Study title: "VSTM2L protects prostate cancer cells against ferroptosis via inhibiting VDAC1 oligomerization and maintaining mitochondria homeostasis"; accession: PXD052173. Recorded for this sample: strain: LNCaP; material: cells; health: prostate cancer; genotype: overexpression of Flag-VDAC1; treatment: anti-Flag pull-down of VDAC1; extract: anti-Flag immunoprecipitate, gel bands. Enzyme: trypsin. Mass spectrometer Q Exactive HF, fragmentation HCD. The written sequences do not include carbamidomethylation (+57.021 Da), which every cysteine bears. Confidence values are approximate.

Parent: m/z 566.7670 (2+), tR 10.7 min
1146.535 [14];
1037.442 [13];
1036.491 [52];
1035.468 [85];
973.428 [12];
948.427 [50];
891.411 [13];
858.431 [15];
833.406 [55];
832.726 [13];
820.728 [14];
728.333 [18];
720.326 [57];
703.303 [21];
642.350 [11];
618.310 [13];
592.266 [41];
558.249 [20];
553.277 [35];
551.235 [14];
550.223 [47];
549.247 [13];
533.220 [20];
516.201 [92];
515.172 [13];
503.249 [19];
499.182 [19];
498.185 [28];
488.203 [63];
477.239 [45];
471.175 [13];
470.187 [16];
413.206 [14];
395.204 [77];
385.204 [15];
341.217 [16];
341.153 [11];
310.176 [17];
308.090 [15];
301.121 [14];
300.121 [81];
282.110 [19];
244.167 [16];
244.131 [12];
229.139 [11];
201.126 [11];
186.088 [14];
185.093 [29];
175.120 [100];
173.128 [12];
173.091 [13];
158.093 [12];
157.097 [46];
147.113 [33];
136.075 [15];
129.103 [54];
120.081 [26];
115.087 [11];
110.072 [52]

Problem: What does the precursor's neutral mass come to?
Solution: Computed: 1131.519 Da. Method: (m/z − 1.00728) × 2.

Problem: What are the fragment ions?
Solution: y1+ 175.120, y4+ 477.239, y5+ 592.266, y6+ 720.326, y7+ 833.406, y8+ 948.427, y9+ 1035.468, b2+ 185.093, b3+ 300.121, b4+ 413.206, y1-NH3+ 158.093, y6-NH3+ 703.303, b3-H2O+ 282.110, a2+ 157.097, prec-NH3++ 558.249

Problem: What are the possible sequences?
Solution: PSDLQDTSNR
Reliability: 0.99

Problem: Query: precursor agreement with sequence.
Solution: The calculated value is m/z 566.7651, and the resulting error is +3.4 ppm.

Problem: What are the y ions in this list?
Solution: y1, y4, y5, y6, y7, y8 and y9.